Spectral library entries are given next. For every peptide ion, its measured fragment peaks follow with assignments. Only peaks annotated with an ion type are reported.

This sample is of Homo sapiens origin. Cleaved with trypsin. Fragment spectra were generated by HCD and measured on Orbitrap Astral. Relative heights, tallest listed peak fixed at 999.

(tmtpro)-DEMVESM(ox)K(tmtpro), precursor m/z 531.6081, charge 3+
-----
1. 201.123/15 [int(VE-CO)]
2. 229.117/27 [int(VE)]
3. 235.074/31 [int(SM(ox))]
4. 261.090/15 [int(EM)]
5. 267.682/74 [y2-CH4SO++]
6. 299.682/96 [y2++]
7. 305.214/100 [cleaved tag]
8. 311.197/125 [y3-CH4SO++]
9. 343.196/24 [y3++]
10. 420.241/145 [b1]
11. 451.320/550 [y1]
12. 521.286/74 [a2]
13. 534.357/144 [y2-CH4SO]
14. 549.284/705 [b2]
15. 580.343/19 [y2-H2O]
16. 598.353/55 [y2]
17. 621.390/156 [y3-CH4SO]
18. 652.329/167 [a3]
19. 662.315/24 [b3-H2O]
20. 680.324/999 [b3]
21. 685.384/109 [y3]
22. 750.429/64 [y4-CH4SO]
23. 751.395/72 [a4]
24. 779.393/245 [b4]
25. 796.418/37 [y4-H2O]
26. 814.429/45 [y4]
27. 908.437/94 [b5]
28. 977.450/21 [b6-H2O]
-----
Reliability: secure, 99%

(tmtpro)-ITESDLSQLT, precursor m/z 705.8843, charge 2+
-----
1. 120.065/55 [y1]
2. 215.142/28 [y2-H2O]
3. 233.149/131 [y2]
4. 305.217/61 [cleaved tag]
5. 390.301/28 [a1]
6. 418.295/60 [b1]
7. 648.393/176 [b3]
8. 832.435/113 [b5-H2O]
9. 850.446/999 [b5]
10. 875.398/57 [y8-NH3]
11. 1032.553/132 [b7-H2O]
12. 1050.566/87 [b7]
13. 1178.633/32 [b8]
-----
Reliability: secure, 99%